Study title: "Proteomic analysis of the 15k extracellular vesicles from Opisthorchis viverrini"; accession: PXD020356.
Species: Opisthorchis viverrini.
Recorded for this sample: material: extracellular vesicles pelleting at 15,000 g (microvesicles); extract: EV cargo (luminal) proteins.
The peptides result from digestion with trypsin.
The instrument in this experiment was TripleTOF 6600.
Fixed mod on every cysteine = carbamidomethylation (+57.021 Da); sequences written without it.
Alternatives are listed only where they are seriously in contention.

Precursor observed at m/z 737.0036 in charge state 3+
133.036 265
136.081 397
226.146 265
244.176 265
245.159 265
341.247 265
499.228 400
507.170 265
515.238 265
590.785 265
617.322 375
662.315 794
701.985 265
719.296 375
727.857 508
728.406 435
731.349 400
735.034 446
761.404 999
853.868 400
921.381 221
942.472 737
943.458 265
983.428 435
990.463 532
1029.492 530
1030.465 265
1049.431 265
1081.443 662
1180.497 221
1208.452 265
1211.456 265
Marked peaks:
1029.492 y9
515.238 y9++
136.081 b2++ +RN
662.315 b5 +DIY
761.404 b6 +V
1081.443 b8 +CC
853.868 b14++
983.428 b16++ +VC
507.170 internal-CCVS
Ranked matches:
#1 RNDIYVCCVSSTHNVCPK	90%
Chemical formula: C90H145N29O30S3
Precursor error: +0.7 ppm
Intensity explained: 38%
Backbone bonds with an ion: 7 of 17
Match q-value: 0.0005
From protein: GDP dissociation inhibitor (X801_06348, A0A1S8WTQ2)
Protein positions: 335-352
Neutral mass: 2207.989 Da